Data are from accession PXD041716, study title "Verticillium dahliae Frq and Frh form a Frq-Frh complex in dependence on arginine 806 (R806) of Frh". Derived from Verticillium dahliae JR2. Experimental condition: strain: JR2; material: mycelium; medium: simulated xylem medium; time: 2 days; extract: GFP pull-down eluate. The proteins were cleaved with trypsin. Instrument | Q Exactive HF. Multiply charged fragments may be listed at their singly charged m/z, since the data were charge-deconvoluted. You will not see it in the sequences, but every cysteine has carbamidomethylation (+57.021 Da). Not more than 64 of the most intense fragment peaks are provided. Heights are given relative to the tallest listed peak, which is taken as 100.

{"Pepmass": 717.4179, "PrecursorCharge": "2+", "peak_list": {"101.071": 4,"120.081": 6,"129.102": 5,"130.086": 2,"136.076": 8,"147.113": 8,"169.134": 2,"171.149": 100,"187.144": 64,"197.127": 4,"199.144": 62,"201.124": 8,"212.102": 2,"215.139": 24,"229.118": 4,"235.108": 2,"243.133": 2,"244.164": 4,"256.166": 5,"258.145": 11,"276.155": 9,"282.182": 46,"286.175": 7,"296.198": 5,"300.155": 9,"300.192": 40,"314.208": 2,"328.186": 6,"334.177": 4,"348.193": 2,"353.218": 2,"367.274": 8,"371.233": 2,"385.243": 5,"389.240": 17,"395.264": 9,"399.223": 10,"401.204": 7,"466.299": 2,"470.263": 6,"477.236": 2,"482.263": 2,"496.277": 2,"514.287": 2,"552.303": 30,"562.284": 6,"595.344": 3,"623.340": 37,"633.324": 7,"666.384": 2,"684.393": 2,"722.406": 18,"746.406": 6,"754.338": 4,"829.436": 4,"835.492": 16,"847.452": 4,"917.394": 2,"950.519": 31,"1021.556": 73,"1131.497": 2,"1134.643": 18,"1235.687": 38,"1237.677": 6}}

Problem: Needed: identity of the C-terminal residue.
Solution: K, that is, lysine.

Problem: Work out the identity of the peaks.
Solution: 171.149 [a2] | 1021.556 [y9] | 187.144 [internal-TI-28] | 199.144 [b2] | 282.182 [b3-18] | 300.192 [b3] | 1235.687 [y11] | 623.340 [y5] | 950.519 [y8] | 552.303 [y4] | 215.139 [internal-TI] | 722.406 [y6] | 1134.643 [y10] | 389.240 [y3] | 835.492 [y7] | 258.145 [y2-18] | 399.223 [internal-ADLV] | 395.264 [b4-18] | 276.155 [y2] | 300.155 [internal-IAD] | 136.076 [imm Y] | 147.113 [y1] | 201.124 [internal-VT] | 286.175 [internal-TIA] | 401.204 [internal-TIAD] | 328.186 [internal-DLV] | 129.102 [y1-18] | 296.198 [internal-VTI-18] | 385.243 [internal-VTIA] | 229.118 [internal-DL] | 334.177 [internal-VAY] | 197.127 [internal-TI-18] | 466.299 [b5-18] | 130.086 [y1-17] | 243.133 [internal-LE] | 371.233 [y3-18] | 235.108 [internal-AY] | 314.208 [internal-VTI] | 477.236 [internal-AYLE] | 348.193 [internal-AYL]

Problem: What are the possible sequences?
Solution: VVTIADLVAYLEK, 0.99

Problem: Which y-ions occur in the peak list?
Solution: y1, y2, y3, y4, y5, y6, y7, y8, y9, y10 and y11.

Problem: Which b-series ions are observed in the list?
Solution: b2 and b3.

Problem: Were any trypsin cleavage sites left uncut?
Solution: Count: 0.